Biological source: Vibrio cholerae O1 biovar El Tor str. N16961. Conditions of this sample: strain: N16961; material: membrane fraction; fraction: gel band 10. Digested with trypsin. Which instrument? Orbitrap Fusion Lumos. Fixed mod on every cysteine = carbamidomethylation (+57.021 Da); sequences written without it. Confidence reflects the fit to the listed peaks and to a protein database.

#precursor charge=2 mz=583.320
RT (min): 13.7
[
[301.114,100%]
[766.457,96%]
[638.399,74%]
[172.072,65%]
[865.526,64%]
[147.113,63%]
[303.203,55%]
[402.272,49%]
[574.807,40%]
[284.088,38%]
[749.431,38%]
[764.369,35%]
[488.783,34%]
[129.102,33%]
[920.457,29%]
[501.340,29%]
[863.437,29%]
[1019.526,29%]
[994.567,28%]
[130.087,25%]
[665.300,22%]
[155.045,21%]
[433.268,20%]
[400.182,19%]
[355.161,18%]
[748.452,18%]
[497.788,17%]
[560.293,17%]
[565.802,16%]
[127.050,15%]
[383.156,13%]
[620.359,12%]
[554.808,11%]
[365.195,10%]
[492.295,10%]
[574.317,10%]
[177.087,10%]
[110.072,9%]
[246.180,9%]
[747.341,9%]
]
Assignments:
* 147.113 = y1
* 246.180 = y2
* 303.203 = y3
* 402.272 = y4
* 501.340 = y5
* 638.399 = y6
* 766.457 = y7
* 865.526 = y8
* 433.268 = y8(2+)
* 994.567 = y9
* 497.788 = y9(2+)
* 554.808 = y10(2+)
* 172.072 = b2
* 301.114 = b3
* 400.182 = b4
* 665.300 = b6
* 764.369 = b7
* 863.437 = b8
* 920.457 = b9
* 1019.526 = b10
* 129.102 = y1-H2O
* 130.087 = y1-NH3
* 749.431 = y7-NH3
* 488.783 = y9-H2O(2+)
* 155.045 = b2-NH3
* 284.088 = b3-NH3
* 383.156 = b4-NH3
* 747.341 = b7-NH3
* 574.317 = prec-H2O(2+)
* 574.807 = prec-NH3(2+)
* 365.195 = internal VQH
* 110.072 = H immonium
Possible identities:
  GNEVQHVVGVK | 0.99
Calculated mass: 1164.6251 Da | Share of listed intensity explained: 91% | Backbone bonds with an ion: 10 of 10 | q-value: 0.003 | Protein: Ubiquinol--cytochrome c reductase, cytochrome c1 (VC_0575, Q9KUE6) | Species: Vibrio cholerae | Neutral mass: 1164.625 Da | Peptide ends: one end was not made by the enzyme | Residues whose order the peaks leave open: none